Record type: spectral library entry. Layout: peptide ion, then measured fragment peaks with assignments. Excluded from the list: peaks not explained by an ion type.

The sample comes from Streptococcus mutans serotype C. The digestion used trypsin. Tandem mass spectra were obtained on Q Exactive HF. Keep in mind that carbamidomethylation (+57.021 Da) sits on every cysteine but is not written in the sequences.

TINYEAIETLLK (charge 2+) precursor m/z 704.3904
```text
(129.102,102) = y1-H2O,
(130.086,25) = y1-NH3,
(136.076,86) = immonium Y,
(147.113,49) = y1,
(187.144,1000) = a2,
(197.128,16) = b2-H2O,
(215.139,226) = b2,
(228.134,33) = IN internal,
(250.118,152) = NY-CO internal,
(260.196,43) = y2,
(265.117,16) = YE-CO internal,
(278.113,80) = NY internal,
(293.112,25) = YE internal,
(314.169,17) = EAI internal,
(326.171,33) = IET-H2O internal,
(329.181,128) = b3,
(344.181,31) = IET internal,
(364.150,23) = YEA internal,
(373.280,43) = y3,
(407.155,56) = NYE internal,
(415.217,27) = AIET internal,
(474.327,111) = y4,
(478.191,69) = NYEA internal,
(492.242,18) = b4,
(585.357,16) = y5-H2O,
(603.370,107) = y5,
(716.455,88) = y6,
(787.493,194) = y7,
(898.526,35) = y8-H2O,
(916.541,183) = y8,
(1079.596,112) = y9,
(1176.615,47) = y10-NH3,
(1193.638,229) = y10
```
Match probability: 99%

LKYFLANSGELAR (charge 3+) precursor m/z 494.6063
```text
(120.081,1000) = immonium F,
(136.076,549) = immonium Y,
(157.133,70) = LA-CO internal,
(158.093,58) = y1-NH3,
(175.119,573) = y1,
(185.128,150) = LA internal,
(229.132,58) = y2-NH3,
(242.186,123) = b2,
(246.156,262) = y2,
(283.144,304) = YF-CO internal,
(311.137,314) = YF internal,
(359.239,511) = y3,
(405.249,51) = b3,
(424.225,140) = YFL internal,
(470.270,73) = y4-H2O,
(488.283,338) = y4,
(545.305,715) = y5,
(552.320,138) = b4,
(614.324,63) = y6-H2O,
(632.335,555) = y6,
(728.365,62) = y7-H2O,
(729.354,210) = y7-NH3,
(746.379,401) = y7,
(800.391,172) = y8-NH3,
(817.411,169) = y8
```
Match probability: 99%

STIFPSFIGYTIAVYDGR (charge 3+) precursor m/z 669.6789
```text
(157.098,36) = PS-CO internal,
(158.093,57) = y1-NH3,
(161.093,74) = a2,
(167.081,126) = PS-H2O internal,
(171.077,65) = b2-H2O,
(175.119,74) = y1,
(185.092,66) = PS internal,
(185.130,40) = IA internal,
(187.144,67) = TI-CO internal,
(189.087,159) = b2,
(215.139,64) = TI internal,
(232.140,893) = y2,
(235.108,43) = SF internal,
(284.160,581) = b3-H2O,
(302.169,242) = b3,
(332.159,244) = y6-NH3^2,
(347.165,74) = y3,
(445.246,129) = IFPS internal,
(449.237,39) = b4,
(493.200,42) = y4-NH3,
(510.228,438) = y4,
(609.296,596) = y5,
(680.335,1000) = y6,
(793.414,361) = y7,
(894.473,330) = y8,
(950.500,48) = b9,
(1057.520,68) = y9,
(1096.549,118) = y10-H2O,
(1114.551,508) = y10,
(1227.635,59) = y11
```
Match probability: 99%